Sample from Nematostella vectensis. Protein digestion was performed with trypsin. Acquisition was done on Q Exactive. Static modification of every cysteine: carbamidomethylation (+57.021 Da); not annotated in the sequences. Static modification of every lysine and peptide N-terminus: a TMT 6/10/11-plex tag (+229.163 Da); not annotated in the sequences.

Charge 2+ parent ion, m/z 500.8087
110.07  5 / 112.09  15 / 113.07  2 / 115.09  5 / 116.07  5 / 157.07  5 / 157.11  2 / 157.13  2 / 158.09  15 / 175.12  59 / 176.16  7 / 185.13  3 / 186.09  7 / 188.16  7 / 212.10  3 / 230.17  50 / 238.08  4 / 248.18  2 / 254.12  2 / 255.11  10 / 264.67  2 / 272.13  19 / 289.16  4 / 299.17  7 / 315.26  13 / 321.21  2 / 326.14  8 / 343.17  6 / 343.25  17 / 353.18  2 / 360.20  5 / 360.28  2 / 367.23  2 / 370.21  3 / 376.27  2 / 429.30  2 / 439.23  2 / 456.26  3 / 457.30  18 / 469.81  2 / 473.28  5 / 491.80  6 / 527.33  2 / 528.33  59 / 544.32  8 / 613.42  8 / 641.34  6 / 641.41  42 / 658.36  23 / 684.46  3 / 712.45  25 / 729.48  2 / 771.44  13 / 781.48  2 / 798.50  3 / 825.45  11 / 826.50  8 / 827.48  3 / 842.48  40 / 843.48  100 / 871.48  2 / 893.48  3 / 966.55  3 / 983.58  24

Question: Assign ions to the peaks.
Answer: 112.09 -> immonium R-NH3; 157.11 -> y1-H2O; 157.13 -> internal-AL-CO; 158.09 -> y1-NH3; 175.12 -> y1; 185.13 -> internal-AL; 186.09 -> internal-NA; 230.17 -> intact tag; 272.13 -> y2-NH3; 289.16 -> y2; 299.17 -> internal-NAL; 315.26 -> a1; 343.17 -> y3-NH3; 343.25 -> b1; 360.20 -> y3; 370.21 -> internal-NALA; 429.30 -> a2; 456.26 -> y4-NH3; 457.30 -> b2; 473.28 -> y4; 491.80 -> parent-H2O++; 528.33 -> b3; 544.32 -> y5; 613.42 -> a4; 641.34 -> y6-NH3; 641.41 -> b4; 658.36 -> y6; 684.46 -> a5; 712.45 -> b5; 798.50 -> a6; 826.50 -> b6

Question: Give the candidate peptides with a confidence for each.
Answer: {"LNALANR": "99%"}

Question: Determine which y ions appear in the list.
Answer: y1, y2, y3, y4, y5 and y6.

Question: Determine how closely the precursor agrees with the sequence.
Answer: A theoretical m/z of 500.8087 puts the error at 0.0 ppm.